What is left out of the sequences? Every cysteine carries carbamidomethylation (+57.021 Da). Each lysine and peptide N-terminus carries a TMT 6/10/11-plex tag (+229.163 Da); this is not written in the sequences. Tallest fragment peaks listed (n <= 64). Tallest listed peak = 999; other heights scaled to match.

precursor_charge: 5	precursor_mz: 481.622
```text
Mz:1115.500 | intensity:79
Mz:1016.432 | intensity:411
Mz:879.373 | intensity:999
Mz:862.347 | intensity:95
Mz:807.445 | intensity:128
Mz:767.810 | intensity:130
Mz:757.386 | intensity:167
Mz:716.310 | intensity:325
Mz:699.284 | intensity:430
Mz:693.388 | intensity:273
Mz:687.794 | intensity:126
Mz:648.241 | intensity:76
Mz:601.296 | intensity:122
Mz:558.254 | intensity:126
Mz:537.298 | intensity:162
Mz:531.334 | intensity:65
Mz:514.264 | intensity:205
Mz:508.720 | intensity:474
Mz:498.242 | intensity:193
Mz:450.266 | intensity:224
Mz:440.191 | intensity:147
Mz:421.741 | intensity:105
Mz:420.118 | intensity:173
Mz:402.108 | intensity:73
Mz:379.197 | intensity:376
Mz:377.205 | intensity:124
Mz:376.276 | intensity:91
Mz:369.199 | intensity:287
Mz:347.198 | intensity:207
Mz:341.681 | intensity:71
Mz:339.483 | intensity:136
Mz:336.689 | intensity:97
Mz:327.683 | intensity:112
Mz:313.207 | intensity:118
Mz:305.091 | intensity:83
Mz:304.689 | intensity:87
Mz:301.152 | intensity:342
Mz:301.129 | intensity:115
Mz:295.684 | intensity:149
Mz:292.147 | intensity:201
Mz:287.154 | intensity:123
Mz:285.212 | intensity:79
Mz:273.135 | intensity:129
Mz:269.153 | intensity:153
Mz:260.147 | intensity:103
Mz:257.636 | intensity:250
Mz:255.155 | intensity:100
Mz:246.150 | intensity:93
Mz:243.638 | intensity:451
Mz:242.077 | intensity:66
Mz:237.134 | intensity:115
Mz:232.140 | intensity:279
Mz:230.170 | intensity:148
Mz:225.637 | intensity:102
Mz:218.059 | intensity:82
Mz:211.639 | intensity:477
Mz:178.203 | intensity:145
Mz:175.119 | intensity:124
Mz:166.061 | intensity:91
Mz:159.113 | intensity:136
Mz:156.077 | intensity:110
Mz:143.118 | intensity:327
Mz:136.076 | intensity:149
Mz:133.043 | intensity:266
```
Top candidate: M[Oxidation]HSVGICGSDVHYW[Dioxidation]EHGR
How sure: good, 90%
Chemical formula: C99[13C]4H151N30[15N]O32S2
Bonds covered: 14 of 17
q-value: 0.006
From protein: Sorbitol dehydrogenase (Sord, Q64442)
Ions assigned: 175.119 y(1) | 232.140 y(2) | 369.199 y(3) | 498.242 y(4) | 716.310 y(5) | 879.373 y(6) | 440.191 y(6) 2+ | 1016.432 y(7) | 508.720 y(7) 2+ | 339.483 y(7) 3+ | 1115.500 y(8) | 558.254 y(8) 2+ | 687.794 y(11) 2+ | 767.810 y(12) 2+ | 377.205 b(1) | 514.264 b(2) | 257.636 b(2) 2+ | 601.296 b(3) | 301.152 b(3) 2+ | 757.386 b(5) | 379.197 b(5) 2+ | 699.284 y(5)-NH3 | 862.347 y(6)-NH3 | 450.266 b(2)-CH4SO | 537.298 b(3)-CH4SO | 292.147 b(3)-H2O 2+ | 341.681 b(4)-H2O 2+ | 693.388 b(5)-CH4SO | 218.059 internal CG | 237.134 internal VH | 273.135 internal HY-CO | 301.129 internal HY | 305.091 internal CGS | 420.118 internal CGSD | 648.241 internal HYW[Dioxidation]E | 133.043 imm. C(cam) | 136.076 imm. Y | 230.170 intact tag

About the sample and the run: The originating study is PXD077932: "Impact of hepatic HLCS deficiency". Sample from Mus musculus. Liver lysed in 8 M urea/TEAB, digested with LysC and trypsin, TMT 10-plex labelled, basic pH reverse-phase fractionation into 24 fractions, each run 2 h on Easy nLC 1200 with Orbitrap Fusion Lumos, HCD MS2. Peptides were produced with trypsin as the protease. The mass spectrometer used was Orbitrap Fusion Lumos, with HCD as the fragmentation method.